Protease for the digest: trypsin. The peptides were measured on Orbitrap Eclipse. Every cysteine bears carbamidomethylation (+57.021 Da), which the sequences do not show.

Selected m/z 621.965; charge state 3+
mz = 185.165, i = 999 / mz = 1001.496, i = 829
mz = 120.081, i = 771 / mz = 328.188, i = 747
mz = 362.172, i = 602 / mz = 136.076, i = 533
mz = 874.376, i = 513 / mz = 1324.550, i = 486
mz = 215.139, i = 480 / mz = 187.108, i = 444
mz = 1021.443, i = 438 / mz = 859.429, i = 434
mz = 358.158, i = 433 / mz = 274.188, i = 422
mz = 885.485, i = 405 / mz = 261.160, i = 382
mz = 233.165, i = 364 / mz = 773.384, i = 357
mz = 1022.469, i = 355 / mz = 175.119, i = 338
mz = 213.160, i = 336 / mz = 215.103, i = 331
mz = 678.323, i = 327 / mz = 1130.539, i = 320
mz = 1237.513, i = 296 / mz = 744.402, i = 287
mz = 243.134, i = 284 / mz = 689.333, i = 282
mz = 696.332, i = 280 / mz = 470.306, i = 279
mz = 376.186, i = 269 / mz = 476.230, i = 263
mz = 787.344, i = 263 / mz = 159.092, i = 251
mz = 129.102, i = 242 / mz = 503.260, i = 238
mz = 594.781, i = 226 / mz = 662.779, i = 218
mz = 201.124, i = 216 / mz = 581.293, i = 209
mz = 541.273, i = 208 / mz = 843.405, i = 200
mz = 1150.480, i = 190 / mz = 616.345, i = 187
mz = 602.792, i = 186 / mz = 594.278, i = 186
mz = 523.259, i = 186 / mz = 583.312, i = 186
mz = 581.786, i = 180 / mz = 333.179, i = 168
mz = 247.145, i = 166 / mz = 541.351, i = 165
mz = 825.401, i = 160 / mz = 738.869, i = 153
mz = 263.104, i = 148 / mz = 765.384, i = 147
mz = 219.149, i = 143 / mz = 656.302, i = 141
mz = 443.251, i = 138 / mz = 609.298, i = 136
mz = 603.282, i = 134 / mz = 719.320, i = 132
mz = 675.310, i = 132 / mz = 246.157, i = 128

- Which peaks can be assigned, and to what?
  333.18: y3
541.27: y5
656.30: y6
787.34: y7
874.38: y8
1021.44: y9
1150.48: y10
1237.51: y11
1324.55: y12
662.78: y12^2
719.32: y13^2
213.16: b2
328.19: b3
129.10: y1-H2O
523.26: y5-H2O
185.17: a2
120.08: imm(F)

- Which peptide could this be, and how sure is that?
  1) VLDVISSEFSMDAHADK [99%]
Apparently also in the isolation window: HSGVDLSFYDQINDVR (3+), giving y1 175.12, y2 274.19, y4 503.26, b6 609.30, y5 616.35, b7 696.33, y6 744.40, b8 843.41, y7 859.43